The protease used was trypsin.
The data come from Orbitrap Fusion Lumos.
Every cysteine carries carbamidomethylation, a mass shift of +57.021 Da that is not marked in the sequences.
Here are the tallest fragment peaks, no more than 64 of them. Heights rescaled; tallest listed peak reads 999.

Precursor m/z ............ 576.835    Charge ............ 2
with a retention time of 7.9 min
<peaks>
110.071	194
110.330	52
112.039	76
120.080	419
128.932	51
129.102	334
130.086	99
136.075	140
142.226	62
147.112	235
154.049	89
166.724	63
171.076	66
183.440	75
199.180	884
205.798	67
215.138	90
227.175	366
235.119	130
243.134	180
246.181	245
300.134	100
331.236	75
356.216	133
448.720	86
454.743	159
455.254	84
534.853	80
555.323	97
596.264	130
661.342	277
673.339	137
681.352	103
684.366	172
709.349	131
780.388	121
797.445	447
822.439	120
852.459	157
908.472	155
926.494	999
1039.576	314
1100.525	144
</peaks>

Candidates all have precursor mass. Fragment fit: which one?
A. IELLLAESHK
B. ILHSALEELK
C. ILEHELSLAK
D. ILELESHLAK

D. Compare the matched b and y ions: 6 for A, 4 for B, 8 for C and 10 for D.

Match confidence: 0.99
Annotation: 110.071 immonium H, 129.102 y1-H2O, 130.086 y1-NH3, 147.112 y1, 199.180 a2, 215.138 int(LE-CO), 227.175 b2, 243.134 int(LE), 331.236 y3, 356.216 b3, 454.743 y8-H2O^2+, 555.323 y5, 684.366 y6, 797.445 y7, 822.439 b7, 908.472 y8-H2O, 926.494 y8, 1039.576 y9